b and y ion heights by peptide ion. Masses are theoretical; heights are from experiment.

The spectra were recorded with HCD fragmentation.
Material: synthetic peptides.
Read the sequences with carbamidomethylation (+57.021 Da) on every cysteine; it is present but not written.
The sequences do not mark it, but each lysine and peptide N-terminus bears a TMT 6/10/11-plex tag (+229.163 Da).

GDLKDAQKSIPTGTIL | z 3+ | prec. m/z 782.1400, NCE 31
132.102 4 y1
245.186 18 y2
402.219 22 b2
436.784 7 b4²⁺
494.297 71 b5²⁺
529.816 4 b6²⁺
593.845 7 b7²⁺
601.356 49 y6
714.440 9 y7
772.474 24 b8²⁺
815.990 49 b9²⁺
872.532 100 b10²⁺
971.582 11 b12²⁺
972.101 20 y14²⁺
987.588 7 b5
1000.093 13 b13²⁺
1029.614 7 y15²⁺
1050.617 29 b14²⁺
1058.625 4 b6
1158.729 4 y9
1357.825 9 y11

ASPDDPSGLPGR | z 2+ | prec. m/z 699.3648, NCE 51
175.119 87 y1
232.140 8 y2
301.207 100 b1
329.193 75 y3
388.239 63 b2
442.277 8 y4
499.299 13 y5
586.331 8 y6
600.319 38 b4
683.383 98 y7
715.346 69 b5
899.431 2 b7
956.452 2 b8

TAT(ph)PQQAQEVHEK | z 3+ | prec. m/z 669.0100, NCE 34
321.692 40 y3²⁺
331.218 6 b1
371.226 13 y4²⁺
376.276 32 y1
402.255 8 b2
435.748 4 y5²⁺
499.777 5 y6²⁺
505.318 46 y2
535.296 9 y7²⁺
583.269 8 b3
599.325 5 y8²⁺
642.377 100 y3
711.881 29 y10²⁺
741.446 19 y4
750.856 2 b11²⁺
808.380 12 b5
815.377 1 b12²⁺
870.488 14 y5
936.439 6 b6
998.547 7 y6
1007.476 4 b7
1069.584 7 y7
1135.535 1 b8
1197.642 2 y8
1264.577 2 b9
1363.646 2 b10

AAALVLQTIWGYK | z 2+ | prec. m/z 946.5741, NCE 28
301.207 21 b1
372.244 24 b2
376.276 48 y1
443.282 42 b3
539.339 24 y2
556.366 70 b4
596.361 69 y3
655.434 100 b5
768.518 55 b6
782.440 85 y4
895.524 29 y5
896.577 49 b7
996.572 43 y6
997.624 40 b8
1110.708 25 b9
1124.630 40 y7
1237.714 57 y8
1296.788 25 b10
1336.783 32 y9
1353.809 13 b11
1449.867 16 y10
1516.873 8 b12
1520.904 8 y11
1591.941 7 y12

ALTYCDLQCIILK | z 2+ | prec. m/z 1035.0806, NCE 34
301.207 51 b1
376.276 100 y1
414.291 51 b2
489.360 76 y2
515.339 46 b3
602.444 51 y3
678.402 24 b4
715.528 15 y4
838.433 13 b5
875.559 30 y5
884.981 2 y12²⁺
953.460 70 b6
1003.617 20 y6
1066.544 23 b7
1116.701 31 y7
1194.603 19 b8
1231.728 10 y8
1354.633 12 b9
1391.759 14 y9
1467.717 9 b10
1554.822 7 y10
1580.801 11 b11
1655.870 8 y11
1693.885 5 b12
1768.954 3 y12

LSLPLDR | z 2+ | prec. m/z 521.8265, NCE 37
175.119 100 y1
290.146 4 y2
343.254 18 b1
430.286 32 b2
500.283 14 y4
543.370 73 b3
613.367 5 y5
640.423 4 b4
700.399 24 y6
753.507 12 b5
868.534 39 b6